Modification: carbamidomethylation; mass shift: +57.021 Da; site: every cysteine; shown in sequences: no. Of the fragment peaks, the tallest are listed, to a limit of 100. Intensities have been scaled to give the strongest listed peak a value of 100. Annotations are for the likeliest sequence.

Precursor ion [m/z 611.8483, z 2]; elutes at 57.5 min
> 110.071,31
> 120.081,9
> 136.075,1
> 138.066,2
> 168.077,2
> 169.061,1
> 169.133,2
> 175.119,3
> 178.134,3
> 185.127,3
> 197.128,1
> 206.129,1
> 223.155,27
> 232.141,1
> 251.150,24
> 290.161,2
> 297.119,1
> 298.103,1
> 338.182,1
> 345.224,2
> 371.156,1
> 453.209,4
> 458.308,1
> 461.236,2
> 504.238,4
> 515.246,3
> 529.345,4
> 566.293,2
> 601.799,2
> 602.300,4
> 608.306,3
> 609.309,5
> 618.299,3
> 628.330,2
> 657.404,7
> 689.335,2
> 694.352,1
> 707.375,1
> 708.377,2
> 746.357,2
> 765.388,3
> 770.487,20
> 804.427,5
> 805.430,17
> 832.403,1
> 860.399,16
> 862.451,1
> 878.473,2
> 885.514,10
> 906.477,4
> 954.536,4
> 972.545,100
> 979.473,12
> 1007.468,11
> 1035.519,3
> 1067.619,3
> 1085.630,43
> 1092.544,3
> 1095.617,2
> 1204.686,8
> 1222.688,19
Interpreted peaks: y1 175.12, y2 232.14, y3 345.22, y4 458.31, y5 529.35, y6 657.40, y7 770.49, y8 885.51, y9 972.55, y10 1085.63, b2 251.15, b3 338.18, b4 453.21, b5 566.29, b6 694.35, b7 765.39, b8 878.47, y9-H2O 954.54, y10-H2O 1067.62, a2 223.16, p 1222.69, AI internal 185.13, imm(H) 110.07
Interpretation: HLSDIQAIIGR [99%]
Mods: none
Calculated monoisotopic mass: 1221.6830 Da
Mass error: -0.8 ppm
Bond coverage: 10 of 10
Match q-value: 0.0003

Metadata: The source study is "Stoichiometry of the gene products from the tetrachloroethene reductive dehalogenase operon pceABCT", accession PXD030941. Protein cleavage by trypsin. Data were collected on Orbitrap Exploris 480.